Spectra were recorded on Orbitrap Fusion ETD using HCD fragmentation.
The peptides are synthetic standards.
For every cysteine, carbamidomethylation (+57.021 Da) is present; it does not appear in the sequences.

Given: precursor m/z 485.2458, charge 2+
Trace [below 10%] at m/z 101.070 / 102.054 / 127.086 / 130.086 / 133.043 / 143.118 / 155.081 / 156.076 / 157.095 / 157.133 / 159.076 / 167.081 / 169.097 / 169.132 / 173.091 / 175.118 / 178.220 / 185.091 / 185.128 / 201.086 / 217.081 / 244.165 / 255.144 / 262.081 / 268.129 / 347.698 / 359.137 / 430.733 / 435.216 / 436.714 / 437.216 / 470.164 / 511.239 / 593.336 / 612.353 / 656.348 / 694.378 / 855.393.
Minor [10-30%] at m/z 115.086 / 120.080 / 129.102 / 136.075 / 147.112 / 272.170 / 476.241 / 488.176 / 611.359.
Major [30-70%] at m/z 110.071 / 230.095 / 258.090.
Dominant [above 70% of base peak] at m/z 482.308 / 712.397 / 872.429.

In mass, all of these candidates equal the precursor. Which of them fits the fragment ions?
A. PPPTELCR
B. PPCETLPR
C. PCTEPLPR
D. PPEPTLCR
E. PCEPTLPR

Best fit: C

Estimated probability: 99%
Assigned peaks:
mz,ion
712.40,y6
872.43,y7
482.31,y4
258.09,b2
230.10,a2
488.18,b4
476.24,parent-H2O^2
272.17,y2
255.14,y2-NH3
359.14,b3
175.12,y1
470.16,b4-H2O
436.71,y7^2
102.05,immonium E
855.39,y7-NH3
133.04,immonium C(cam)
694.38,y6-H2O
347.70,y6-H2O^2
593.34,y5-H2O
262.08,int CT